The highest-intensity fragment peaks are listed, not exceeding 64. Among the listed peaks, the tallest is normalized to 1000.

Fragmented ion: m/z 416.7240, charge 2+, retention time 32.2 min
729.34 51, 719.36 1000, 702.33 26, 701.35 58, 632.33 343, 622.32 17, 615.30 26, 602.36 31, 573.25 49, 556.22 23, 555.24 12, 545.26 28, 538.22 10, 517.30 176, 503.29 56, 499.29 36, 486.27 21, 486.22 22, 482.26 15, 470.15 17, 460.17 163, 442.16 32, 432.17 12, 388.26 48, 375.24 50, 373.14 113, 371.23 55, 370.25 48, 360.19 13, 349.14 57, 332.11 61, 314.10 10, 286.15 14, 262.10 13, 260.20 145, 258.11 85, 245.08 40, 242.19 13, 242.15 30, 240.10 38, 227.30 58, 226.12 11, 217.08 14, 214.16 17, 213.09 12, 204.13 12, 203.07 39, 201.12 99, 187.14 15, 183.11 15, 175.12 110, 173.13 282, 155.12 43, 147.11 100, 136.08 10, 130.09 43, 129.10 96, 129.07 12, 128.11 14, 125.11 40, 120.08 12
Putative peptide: LSDEQLK
Posterior probability: 0.99
Modifications: none
Calculated mass: 831.4338 Da
Explained intensity: 82%
Cleavages seen: 6 of 6
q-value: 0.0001
Precursor neutral mass: 831.433 Da
Annotation: 147.11 y1; 260.20 y2; 388.26 y3; 517.30 y4; 632.33 y5; 719.36 y6; 201.12 b2; 573.25 b5; 129.10 y1-H2O; 130.09 y1-NH3; 242.19 y2-H2O; 370.25 y3-H2O; 371.23 y3-NH3; 499.29 y4-H2O; 615.30 y5-NH3; 701.35 y6-H2O; 702.33 y6-NH3; 183.11 b2-H2O; 555.24 b5-H2O; 556.22 b5-NH3; 173.13 a2; 545.26 a5; 203.07 internal-SD; 214.16 internal-QL-CO; 217.08 internal-DE-CO; 240.10 internal-EQ-H2O; 242.15 internal-QL; 245.08 internal-DE; 258.11 internal-EQ; 314.10 internal-SDE-H2O; 332.11 internal-SDE; 373.14 internal-DEQ; 460.17 internal-SDEQ; 486.22 internal-DEQL

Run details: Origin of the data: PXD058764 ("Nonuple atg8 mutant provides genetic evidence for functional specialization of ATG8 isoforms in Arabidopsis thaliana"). Sample source (organism): Arabidopsis thaliana. Recorded for this sample: strain: Col-0; material: seedlings, 7-day-old; extract: streptavidin pull-down of biotinylated proteins, on-bead trypsin digest. The peptides come from proteins digested with trypsin. The spectra come from Orbitrap Exploris 480, and fragmentation was by HCD.